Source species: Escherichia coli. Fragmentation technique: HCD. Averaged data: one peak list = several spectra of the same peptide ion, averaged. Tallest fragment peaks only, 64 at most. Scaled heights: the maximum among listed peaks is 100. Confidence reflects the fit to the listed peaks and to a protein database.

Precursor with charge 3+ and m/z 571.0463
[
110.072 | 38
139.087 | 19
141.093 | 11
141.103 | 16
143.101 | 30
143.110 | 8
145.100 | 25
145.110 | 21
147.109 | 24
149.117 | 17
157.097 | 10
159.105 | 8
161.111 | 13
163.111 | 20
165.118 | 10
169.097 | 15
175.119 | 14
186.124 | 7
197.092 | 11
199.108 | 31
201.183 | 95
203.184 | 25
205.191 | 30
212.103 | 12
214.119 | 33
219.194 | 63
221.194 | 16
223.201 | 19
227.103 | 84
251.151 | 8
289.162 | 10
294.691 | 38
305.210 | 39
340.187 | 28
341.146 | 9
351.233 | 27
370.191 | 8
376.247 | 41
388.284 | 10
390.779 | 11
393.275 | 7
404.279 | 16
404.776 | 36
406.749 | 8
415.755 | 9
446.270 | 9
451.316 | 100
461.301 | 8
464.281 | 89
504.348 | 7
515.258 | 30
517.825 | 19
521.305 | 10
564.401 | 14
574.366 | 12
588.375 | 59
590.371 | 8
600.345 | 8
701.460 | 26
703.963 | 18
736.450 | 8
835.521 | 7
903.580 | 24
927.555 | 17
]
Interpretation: [iTRAQ8plex]-AK[iTRAQ8plex]PEIIK[iTRAQ8plex], 99%
Chemical formula: C58[13C]21H139N18[15N]3O19
Calculated monoisotopic mass: 1710.1172 Da
Intensity explained: 19%
Source protein: Signal recognition particle protein (ffh, P0AGD7)
Protein's organism: Escherichia coli
Stretches of unproven order: P3-E4
Marked peaks:
305.21 whole tag
376.25 b1
404.78 b2(2+)
451.32 y1
517.83 b4(2+)
564.40 y2
574.37 b5(2+)
903.58 y5